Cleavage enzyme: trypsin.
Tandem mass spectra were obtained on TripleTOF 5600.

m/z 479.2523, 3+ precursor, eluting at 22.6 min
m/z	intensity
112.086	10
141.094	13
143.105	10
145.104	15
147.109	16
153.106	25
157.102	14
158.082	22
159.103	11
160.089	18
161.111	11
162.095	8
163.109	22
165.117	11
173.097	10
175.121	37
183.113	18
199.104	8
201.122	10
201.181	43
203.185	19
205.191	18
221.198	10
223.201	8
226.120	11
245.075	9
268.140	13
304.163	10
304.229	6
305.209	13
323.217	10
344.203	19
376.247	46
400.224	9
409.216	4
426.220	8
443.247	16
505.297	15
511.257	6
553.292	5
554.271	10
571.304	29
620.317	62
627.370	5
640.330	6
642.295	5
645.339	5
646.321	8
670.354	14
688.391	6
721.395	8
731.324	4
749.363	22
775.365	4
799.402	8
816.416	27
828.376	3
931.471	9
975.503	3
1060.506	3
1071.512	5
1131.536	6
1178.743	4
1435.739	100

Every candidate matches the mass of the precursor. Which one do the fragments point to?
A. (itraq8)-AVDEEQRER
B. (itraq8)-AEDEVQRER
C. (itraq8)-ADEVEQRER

B, sequence (itraq8)-AEDEVQRER.

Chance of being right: 0.99
Matched peaks:
  112.086 R-NH3 immonium
  175.121 y1
  304.163 y2
  344.203 y5++
  376.247 b1
  505.297 b2
  571.304 y4-NH3
  620.317 b3
  670.354 y5-NH3
  749.363 b4
  799.402 y6-NH3
  816.416 y6
  931.471 y7
  1060.506 y8